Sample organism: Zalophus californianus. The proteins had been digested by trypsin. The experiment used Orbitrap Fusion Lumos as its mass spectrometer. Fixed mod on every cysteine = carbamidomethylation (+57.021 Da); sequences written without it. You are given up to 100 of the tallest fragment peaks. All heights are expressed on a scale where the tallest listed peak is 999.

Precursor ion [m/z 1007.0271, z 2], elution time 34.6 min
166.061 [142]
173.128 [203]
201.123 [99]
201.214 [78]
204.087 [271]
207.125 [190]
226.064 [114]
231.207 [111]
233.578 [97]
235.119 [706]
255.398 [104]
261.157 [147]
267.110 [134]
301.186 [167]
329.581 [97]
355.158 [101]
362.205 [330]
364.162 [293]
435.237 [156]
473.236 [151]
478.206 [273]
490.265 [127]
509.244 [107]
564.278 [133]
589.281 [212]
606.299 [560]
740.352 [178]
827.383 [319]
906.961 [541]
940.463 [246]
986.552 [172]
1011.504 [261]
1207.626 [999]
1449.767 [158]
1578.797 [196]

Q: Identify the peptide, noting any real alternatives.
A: SLPHENKPVALSSYQTNK
Confidence in the match: firm, 99%

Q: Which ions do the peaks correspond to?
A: {"y2 +NK": 261.157, "y3 +T": 362.205, "y4 +Q": 490.265, "y6 +SY": 740.352, "y7 +S": 827.383, "y8 +L": 940.463, "y9 +A": 1011.504, "y11 +PV": 1207.626, "y13 +NK": 1449.767, "y14 +E": 1578.797, "y16²⁺ +PH": 906.961, "b2 +SL": 201.123, "b4 +PH": 435.237, "b5 +E": 564.278, "y4-NH3": 473.236, "a2": 173.128, "internal PH-CO": 207.125, "internal PH": 235.119, "internal HE": 267.110, "internal PHE": 364.162, "internal PHEN": 478.206, "internal HENK": 509.244, "internal PHENK": 606.299}